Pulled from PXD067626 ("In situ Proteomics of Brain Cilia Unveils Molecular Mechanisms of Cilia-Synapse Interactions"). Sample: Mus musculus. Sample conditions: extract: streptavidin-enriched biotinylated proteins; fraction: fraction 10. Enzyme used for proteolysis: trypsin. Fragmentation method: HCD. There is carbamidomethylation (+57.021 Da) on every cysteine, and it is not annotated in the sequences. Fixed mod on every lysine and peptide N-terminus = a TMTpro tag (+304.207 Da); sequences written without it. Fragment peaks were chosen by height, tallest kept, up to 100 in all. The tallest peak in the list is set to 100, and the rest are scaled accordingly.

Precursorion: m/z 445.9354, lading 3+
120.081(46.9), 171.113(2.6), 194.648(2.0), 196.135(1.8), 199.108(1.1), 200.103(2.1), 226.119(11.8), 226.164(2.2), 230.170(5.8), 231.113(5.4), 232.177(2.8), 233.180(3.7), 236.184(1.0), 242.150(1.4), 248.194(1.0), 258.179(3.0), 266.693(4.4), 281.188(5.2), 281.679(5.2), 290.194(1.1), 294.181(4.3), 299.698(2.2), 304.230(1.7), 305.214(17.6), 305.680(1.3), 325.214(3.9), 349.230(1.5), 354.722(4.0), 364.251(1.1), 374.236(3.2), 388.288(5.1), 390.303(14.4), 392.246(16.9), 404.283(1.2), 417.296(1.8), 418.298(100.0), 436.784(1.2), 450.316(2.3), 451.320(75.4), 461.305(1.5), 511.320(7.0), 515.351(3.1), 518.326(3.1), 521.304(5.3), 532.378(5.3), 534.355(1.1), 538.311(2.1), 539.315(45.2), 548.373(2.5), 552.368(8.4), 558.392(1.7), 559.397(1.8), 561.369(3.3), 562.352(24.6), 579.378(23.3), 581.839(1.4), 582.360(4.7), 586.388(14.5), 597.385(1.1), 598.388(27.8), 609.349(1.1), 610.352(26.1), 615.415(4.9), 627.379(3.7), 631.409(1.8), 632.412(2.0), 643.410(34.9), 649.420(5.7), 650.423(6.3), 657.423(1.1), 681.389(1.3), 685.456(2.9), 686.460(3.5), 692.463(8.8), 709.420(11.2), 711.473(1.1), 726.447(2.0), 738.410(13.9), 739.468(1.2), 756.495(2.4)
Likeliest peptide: FSAAGFK (likely); or SFAAGFK (long shot)
Measured neutral mass: 1334.784 Da
Peaks accounted for under the best match: 120.081 is F immonium, 200.103 is AAG internal, 226.164 is y1++, 299.698 is y2++, 305.214 is cleaved tag, 451.320 is y1, 511.320 is a2, 521.304 is b2-H2O, 539.315 is b2, 582.360 is a3, 598.388 is y2, 610.352 is b3, 681.389 is b4, 709.420 is y4-NH3, 726.447 is y4, 738.410 is b5